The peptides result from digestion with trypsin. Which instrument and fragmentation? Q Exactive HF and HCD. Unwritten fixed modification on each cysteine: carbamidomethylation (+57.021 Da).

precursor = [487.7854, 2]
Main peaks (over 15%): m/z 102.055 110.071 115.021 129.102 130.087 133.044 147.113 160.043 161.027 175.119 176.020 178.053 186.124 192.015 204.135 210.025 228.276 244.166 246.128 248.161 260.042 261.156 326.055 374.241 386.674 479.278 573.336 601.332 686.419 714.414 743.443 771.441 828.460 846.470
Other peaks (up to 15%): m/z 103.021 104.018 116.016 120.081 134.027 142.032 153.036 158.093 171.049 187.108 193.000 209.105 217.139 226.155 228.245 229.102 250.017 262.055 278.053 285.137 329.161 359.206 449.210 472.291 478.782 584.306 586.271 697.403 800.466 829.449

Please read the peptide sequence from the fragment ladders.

Precursor: m/z 487.7854; charge: 2+; neutral mass: 973.556 Da.

The y ions, taken from the C-terminus, build up from water plus a proton (19.018):
y1 147.113: +128.095 = K
y2 204.135: +57.022 = G
y3 261.156: +57.021 = G
y4 374.241: +113.085 = L/I
Mass difference, last y ion to MH+: 600.32 = residues left unassigned

We read the b series from the N-terminus, starting from a proton (1.007):
b? 359.206: +358.199 = residues left unassigned
b? 472.291: +113.085 = L/I
b? 601.332: +129.041 = E
b? 714.414: +113.082 = L/I
b? 771.441: +57.027 = G
b? 828.460: +57.019 = G
The last b ion falls 128.09 short of MH+ minus water, which corresponds to K

So far the sequence reads [358.199 Da]LELGGK, with masses in place of the unread parts. Mass does not tell L from I, so L stands for either.

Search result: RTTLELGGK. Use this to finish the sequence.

RTT accounts for the 358.199 gap (calc. 358.196).
The peptide's calculated mass is 973.556 Da.

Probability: 99%
Fragment matches: 102.055 imm(E) | 129.102 y1-H2O | 130.087 y1-NH3 | 147.113 y1 | 186.124 y2-H2O | 187.108 y2-NH3 | 204.135 y2 | 261.156 y3 | 359.206 b3 | 374.241 y4 | 472.291 b4 | 478.782 precursor-H2O^2 | 479.278 precursor-NH3^2 | 573.336 a5 | 584.306 b5-NH3 | 601.332 b5 | 686.419 a6 | 714.414 b6 | 743.443 a7 | 771.441 b7 | 800.466 a8 | 828.460 b8